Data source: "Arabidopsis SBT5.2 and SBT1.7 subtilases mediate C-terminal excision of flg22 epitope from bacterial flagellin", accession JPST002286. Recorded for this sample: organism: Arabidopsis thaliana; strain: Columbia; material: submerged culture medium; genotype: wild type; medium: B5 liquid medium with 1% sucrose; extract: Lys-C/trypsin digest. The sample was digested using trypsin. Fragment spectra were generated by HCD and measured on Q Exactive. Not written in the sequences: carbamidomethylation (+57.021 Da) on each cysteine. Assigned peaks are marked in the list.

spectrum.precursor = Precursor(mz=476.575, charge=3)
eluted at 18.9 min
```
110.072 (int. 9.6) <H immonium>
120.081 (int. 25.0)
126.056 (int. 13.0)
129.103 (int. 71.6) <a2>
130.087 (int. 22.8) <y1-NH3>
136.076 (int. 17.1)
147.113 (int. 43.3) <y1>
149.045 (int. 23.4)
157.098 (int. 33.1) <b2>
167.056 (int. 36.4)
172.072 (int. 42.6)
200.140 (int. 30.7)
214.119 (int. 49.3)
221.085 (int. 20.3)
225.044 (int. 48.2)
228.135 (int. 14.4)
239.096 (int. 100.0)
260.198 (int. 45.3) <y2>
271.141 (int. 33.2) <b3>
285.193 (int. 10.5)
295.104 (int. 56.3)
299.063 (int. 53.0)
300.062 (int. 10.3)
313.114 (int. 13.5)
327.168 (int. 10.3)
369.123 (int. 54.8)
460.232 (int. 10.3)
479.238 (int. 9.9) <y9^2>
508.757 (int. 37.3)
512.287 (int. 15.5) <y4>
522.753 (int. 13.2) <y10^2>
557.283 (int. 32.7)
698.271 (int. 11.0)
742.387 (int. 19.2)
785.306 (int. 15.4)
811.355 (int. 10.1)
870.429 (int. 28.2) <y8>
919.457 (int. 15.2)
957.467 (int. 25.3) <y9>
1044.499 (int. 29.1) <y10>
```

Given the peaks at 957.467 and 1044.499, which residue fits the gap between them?
They sit 87.032 apart, and that matches serine (S) (residue mass 87.032).

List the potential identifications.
{"VGNLSSGATEHDIK": 0.99}